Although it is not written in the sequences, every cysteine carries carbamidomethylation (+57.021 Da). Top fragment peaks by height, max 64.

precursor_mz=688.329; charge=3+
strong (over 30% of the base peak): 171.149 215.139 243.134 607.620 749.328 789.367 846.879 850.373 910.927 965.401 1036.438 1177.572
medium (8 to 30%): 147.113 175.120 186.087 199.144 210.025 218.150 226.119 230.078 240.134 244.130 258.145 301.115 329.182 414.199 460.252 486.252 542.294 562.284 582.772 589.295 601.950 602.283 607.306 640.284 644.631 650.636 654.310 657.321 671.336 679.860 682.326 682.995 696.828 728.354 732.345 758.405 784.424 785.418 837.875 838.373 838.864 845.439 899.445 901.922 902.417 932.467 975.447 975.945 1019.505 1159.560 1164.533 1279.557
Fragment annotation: 147.113 is y1, 218.150 is y2, 460.252 is y4, 589.295 is y5, 749.328 is y6, 850.373 is y7, 965.401 is y8, 1036.438 is y9, 1164.533 is y10, 582.772 is y10++, 1279.557 is y11, 640.284 is y11++, 696.828 is y12++, 732.345 is y13++, 789.367 is y14++, 846.879 is y15++, 910.927 is y16++, 607.620 is y16+++, 975.447 is y17++, 650.636 is y17+++, 243.134 is b2, 486.252 is b4, 671.336 is b6, 784.424 is b7, 899.445 is b8, 607.306 is b11++, 329.182 is y3-NH3, 837.875 is y15-H2O++, 838.373 is y15-NH3++, 901.922 is y16-H2O++, 902.417 is y16-NH3++, 654.310 is b6-NH3, 215.139 is a2, 682.326 is p-H2O+++, 186.087 is int(NA), 230.078 is int(DN), 240.134 is int(EK-H2O), 244.130 is int(KD), 258.145 is int(EK), 301.115 is int(DNA), 414.199 is int(DNAI), 975.945 is y17++ isotope
Rank 1: LEKDNAIDKADTCENQAK
Conf.: near certain
PTMs: only the fixed ones
Matched intensity: 76%
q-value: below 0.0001
Source protein: Tropomyosin-2 (Tm2, P09491)
Position in protein: 13-30
Taxon: Drosophila melanogaster
Neutral mass: 2061.965 Da
Residues the ladder does not order: N15-Q16

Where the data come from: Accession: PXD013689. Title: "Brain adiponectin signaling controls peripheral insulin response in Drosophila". Biological source: Drosophila melanogaster. Experimental condition: material: whole larvae lysate; extract: anti-Myc immunoprecipitation. Proteolysis was carried out with trypsin. Spectra from Q Exactive.